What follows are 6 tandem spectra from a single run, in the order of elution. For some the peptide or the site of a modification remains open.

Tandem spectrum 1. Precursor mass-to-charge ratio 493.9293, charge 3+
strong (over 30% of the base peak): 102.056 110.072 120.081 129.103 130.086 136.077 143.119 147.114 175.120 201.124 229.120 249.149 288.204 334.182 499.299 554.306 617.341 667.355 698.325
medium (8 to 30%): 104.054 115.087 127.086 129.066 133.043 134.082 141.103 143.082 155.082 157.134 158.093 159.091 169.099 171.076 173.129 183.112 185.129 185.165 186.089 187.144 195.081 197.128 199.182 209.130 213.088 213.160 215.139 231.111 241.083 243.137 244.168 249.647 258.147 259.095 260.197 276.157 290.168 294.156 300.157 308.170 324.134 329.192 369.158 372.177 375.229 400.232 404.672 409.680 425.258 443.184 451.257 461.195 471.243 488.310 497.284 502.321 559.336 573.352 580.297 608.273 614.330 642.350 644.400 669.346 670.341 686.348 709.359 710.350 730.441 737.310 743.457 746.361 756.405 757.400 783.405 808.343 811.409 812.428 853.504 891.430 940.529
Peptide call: EH[Carbamidomethyl]HFEAIALVEK, 0.60 or [Carbamidomethyl]-EHHFEAIALVEK, 0.05 or E[Carbamidomethyl]HHFEAIALVEK, 0.05
The site of the modification is ambiguous.
Assignments, assuming the first:
a1: 102.06
imm. H: 110.07
imm. F: 120.08
y1-H2O: 129.10
y1-NH3: 130.09
y1: 147.11
y2-H2O: 258.15
y2: 276.16
b2: 324.13
b5++: 369.16
y3: 375.23
b6++: 404.67
b3-H2O: 443.18
b3: 461.20
y4: 488.31
y5: 559.34
b4: 608.27
y11-NH3++: 667.36
b5: 737.31
y7: 743.46
b6: 808.34

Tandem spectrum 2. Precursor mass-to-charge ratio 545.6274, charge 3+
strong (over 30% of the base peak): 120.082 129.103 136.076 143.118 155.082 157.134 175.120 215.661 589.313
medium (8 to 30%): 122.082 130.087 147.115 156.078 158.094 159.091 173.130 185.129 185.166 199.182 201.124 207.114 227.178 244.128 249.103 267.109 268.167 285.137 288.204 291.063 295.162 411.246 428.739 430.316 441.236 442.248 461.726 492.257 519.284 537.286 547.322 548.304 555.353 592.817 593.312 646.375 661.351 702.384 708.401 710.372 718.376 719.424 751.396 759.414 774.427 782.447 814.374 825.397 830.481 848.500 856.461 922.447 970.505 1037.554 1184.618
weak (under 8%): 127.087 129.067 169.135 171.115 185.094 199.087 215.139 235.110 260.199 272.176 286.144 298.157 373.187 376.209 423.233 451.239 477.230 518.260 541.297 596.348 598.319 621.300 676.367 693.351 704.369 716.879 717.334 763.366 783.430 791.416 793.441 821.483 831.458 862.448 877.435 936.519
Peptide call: ALEHFTDLYDIK[Methyl]R, 0.85
Assignments:
imm. F: 120.08
imm. Y: 136.08
a2: 157.13
y1-NH3: 158.09
y1: 175.12
b2: 185.13
y3++: 215.66
y6++: 411.25
y3: 430.32
y10+++: 441.24
y8++: 519.28
y9++: 592.82
y10++: 661.35
y5: 708.40
b7: 814.37
y6: 821.48
y7: 936.52
y8: 1037.55
y9: 1184.62

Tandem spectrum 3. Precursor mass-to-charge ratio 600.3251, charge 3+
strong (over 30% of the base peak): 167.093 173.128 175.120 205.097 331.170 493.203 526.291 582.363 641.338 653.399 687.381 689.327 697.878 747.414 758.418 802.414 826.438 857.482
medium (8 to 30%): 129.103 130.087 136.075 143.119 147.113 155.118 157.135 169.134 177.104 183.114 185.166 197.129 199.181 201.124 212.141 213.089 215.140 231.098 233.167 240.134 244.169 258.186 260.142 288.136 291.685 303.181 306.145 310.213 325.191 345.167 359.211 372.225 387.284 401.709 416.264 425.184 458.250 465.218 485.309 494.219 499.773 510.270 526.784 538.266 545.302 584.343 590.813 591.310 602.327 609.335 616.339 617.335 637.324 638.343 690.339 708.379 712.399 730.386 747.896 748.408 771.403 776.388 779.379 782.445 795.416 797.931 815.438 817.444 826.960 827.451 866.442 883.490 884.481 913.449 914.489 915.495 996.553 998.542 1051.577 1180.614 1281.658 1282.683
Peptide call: FGTVLTEH[Carbamidomethyl]VAAAELGAR, 0.75
Assignments:
y1: 175.12
a2: 177.10
b2: 205.10
b3-H2O: 288.14
y3: 303.18
b3: 306.15
y4: 416.26
y10++: 526.29
internal-LTEH[Carbamidomethyl]: 538.27
y5: 545.30
y11++: 590.81
y11++ M+1: 591.31
y6: 616.34
y12++: 641.34
y7: 687.38
y13++: 697.88
b7-H2O: 730.39
y14++: 747.41
y8: 758.42
y15++: 797.93
y16-H2O++: 817.44
y16++: 826.44
y9: 857.48
y10: 1051.58
y11: 1180.61
y12: 1281.66

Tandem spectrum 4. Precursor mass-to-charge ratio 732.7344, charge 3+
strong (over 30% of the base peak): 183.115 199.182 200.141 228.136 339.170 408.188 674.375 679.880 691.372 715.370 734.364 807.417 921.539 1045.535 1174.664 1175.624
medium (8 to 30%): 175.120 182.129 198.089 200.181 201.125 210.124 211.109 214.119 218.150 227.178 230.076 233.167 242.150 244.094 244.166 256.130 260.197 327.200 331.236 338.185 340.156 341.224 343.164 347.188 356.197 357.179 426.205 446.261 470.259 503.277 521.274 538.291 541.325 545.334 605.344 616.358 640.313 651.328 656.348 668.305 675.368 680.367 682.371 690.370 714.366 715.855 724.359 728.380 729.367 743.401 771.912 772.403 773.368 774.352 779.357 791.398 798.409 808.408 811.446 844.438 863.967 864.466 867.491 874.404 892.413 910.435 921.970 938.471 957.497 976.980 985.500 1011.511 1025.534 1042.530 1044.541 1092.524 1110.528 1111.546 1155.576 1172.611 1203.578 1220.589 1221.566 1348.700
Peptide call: ILQDIASGSHPFSQVLK[Formyl]EAK, 0.50 or ILQDIASGSHPFSQVLKEAK[Formyl], 0.35
The site of the modification is ambiguous.
Assignments, assuming the first:
a2: 199.18
y2-NH3: 201.13
y2: 218.15
b2: 227.18
y3: 347.19
internal-LQD: 357.18
b4: 470.26
y4: 503.28
y5: 616.36
y11++: 656.35
y12-NH3++: 691.37
y13++: 728.38
y14++: 771.91
y15-H2O++: 798.41
y15++: 807.42
y16++: 863.97
y16++ M+1: 864.47
y18-NH3++: 976.98
y18++: 985.50
b19++: 1025.53
y10: 1174.66

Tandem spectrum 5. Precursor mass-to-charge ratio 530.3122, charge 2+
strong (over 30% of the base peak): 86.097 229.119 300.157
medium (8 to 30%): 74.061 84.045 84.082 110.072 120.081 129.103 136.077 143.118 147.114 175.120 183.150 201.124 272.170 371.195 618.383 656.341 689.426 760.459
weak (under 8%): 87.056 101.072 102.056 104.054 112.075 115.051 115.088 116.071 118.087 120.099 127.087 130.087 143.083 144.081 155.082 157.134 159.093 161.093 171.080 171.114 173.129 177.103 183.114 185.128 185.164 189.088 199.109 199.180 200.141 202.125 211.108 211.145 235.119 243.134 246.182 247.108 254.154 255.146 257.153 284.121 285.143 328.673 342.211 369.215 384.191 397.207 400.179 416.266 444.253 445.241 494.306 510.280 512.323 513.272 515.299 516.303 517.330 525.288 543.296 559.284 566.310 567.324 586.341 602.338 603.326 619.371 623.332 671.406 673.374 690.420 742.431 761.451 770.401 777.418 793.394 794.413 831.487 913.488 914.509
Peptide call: [Formyl]-SIAAATSALVK, 0.85
Assignments:
imm. T: 74.06
imm. K-NH3: 84.08
imm. L/I: 86.10
internal-AA-CO: 115.09
y1-H2O: 129.10
y1-NH3: 130.09
internal-AA: 143.08
y1: 147.11
internal-IA-CO: 157.13
internal-TS-CO: 161.09
internal-IA: 185.13
internal-TS: 189.09
a2: 201.12
a2 M+1: 202.13
b2-H2O: 211.11
b2: 229.12
y2: 246.18
b3: 300.16
b4: 371.20
y5: 517.33
y6: 618.38
y7-H2O: 671.41
y7: 689.43
y8: 760.46
y9: 831.49
b10: 913.49

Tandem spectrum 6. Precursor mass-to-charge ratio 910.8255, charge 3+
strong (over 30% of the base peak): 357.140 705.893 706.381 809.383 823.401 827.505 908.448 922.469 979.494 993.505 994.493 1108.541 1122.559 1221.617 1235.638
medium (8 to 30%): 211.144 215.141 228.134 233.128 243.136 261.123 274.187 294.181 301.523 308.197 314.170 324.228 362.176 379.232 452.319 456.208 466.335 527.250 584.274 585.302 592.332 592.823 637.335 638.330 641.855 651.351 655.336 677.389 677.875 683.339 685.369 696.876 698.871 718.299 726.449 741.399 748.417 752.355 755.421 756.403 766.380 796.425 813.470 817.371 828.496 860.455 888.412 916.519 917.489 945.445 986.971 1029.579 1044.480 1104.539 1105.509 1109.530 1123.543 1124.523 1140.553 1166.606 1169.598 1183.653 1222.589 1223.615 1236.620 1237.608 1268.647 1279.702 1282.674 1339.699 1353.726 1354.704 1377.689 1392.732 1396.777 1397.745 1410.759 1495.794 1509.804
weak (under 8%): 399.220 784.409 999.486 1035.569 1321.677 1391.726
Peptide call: K[Methyl]PLLPYTPGSDVAGVIEAVGDNASAFK, 0.80
Assignments:
internal-PL: 211.14
internal-IE-CO: 215.14
internal-VAG: 228.13
internal-PY-CO: 233.13
internal-IE: 243.14
internal-PY: 261.12
y2: 294.18
internal-IEA: 314.17
internal-PLL: 324.23
internal-PGSD: 357.14
internal-PGSDV: 456.21
b4: 466.34
internal-PGSDVA: 527.25
b11++: 592.33
y6: 637.34
b12++: 641.86
b14-H2O++: 696.88
b14++: 705.89
b6: 726.45
y7: 752.36
b15++: 755.42
y8: 809.38
y17-NH3++: 823.40
b7: 827.51
y9: 908.45
y10: 979.49
y21-NH3++: 994.49
y11: 1108.54
y23-NH3++: 1124.52
b11-NH3: 1166.61
b11: 1183.65
y12: 1221.62
y25-NH3++: 1237.61
b13: 1353.73
y14: 1377.69
b14-H2O: 1392.73
b14: 1410.76
b15: 1509.80

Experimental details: Sample: Homo sapiens. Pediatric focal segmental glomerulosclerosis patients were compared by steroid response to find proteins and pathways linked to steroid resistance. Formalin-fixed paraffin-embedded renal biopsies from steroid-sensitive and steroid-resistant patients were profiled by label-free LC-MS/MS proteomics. Conditions of this sample: material: kidney biopsy, formalin-fixed paraffin-embedded; clinical group: focal segmental glomerulosclerosis (children). Digestion protease: trypsin. Instrument: Q Exactive HF; fragmentation: HCD.